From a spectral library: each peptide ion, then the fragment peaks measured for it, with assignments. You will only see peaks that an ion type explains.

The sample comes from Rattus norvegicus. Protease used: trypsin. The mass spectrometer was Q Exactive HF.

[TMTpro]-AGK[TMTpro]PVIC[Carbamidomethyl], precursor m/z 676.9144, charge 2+
179.0483: 5 (y1+), 292.1324: 6 (y2+),
305.2143: 10 (whole tag), 310.2121: 2 (int. PVI),
348.2563: 4 (a1+), 376.2513: 11 (b1+),
433.2720: 2 (b2+), 481.8175: 2 (b4++),
488.2535: 8 (y4+), 686.4519: 2 (int. GK[TMTpro]PV),
837.5798: 3 (a3+), 865.5756: 22 (b3+),
920.5549: 3 (y5+), 977.5759: 10 (y6+),
1033.7004: 16 (a5+), 1061.6956: 37 (b5+),
1146.7843: 7 (a6+), 1174.7794: 29 (b6+),
1352.8201: 100 (precursor+)
Probability correct: 0.98

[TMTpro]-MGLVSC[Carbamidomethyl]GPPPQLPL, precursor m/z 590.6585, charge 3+
229.1545: 80 (y2+), 252.1342: 100 (int. GPP),
305.2143: 10 (whole tag), 323.1718: 12 (int. PPQ),
408.2602: 6 (a1+), 420.2237: 12 (int. PPPQ),
436.2544: 15 (b1+), 493.2765: 24 (b2+),
578.3653: 13 (a3+), 606.3603: 63 (b3+),
664.4025: 8 (y6+), 677.4343: 4 (a4+),
705.4287: 41 (b4+), 761.4577: 5 (y7+),
774.4501: 10 (b5-H2O+), 792.4606: 10 (b5+),
924.4952: 5 (a6+), 934.4798: 4 (b6-H2O+),
952.4913: 7 (b6+), 991.4993: 4 (b7-H2O+),
1009.5127: 40 (b7+), 1203.6176: 5 (b9+)
Probability correct: 0.99